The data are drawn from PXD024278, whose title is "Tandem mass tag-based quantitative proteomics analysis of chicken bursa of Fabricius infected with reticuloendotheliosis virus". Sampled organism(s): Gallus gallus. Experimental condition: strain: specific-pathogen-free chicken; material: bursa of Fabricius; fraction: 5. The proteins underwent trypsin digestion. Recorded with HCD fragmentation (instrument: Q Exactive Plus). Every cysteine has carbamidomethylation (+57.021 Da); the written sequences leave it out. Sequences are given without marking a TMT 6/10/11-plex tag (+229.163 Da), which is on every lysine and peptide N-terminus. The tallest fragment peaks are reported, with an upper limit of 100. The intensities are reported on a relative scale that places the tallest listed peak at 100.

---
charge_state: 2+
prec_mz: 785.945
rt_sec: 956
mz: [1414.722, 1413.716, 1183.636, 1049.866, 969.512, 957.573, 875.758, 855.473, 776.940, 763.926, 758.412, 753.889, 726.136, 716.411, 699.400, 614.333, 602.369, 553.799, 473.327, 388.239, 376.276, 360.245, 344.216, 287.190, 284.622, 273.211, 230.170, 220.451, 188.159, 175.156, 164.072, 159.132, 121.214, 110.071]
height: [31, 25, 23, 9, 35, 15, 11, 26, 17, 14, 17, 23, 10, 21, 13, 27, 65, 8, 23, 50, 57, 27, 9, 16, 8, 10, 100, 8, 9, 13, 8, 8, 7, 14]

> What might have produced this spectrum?
GTPELQNPEK - almost certain, 99%

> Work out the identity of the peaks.
- y1, 376.276
- y3, 602.369
- y4, 716.411
- y8, 1183.636
- b1, 287.190
- b2, 388.239
- b4, 614.333
- b6, 855.473
- b7, 969.512
- a2, 360.245
- precursor-H2O++, 776.940
- whole tag, 230.170

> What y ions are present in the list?
y1, y3, y4 and y8.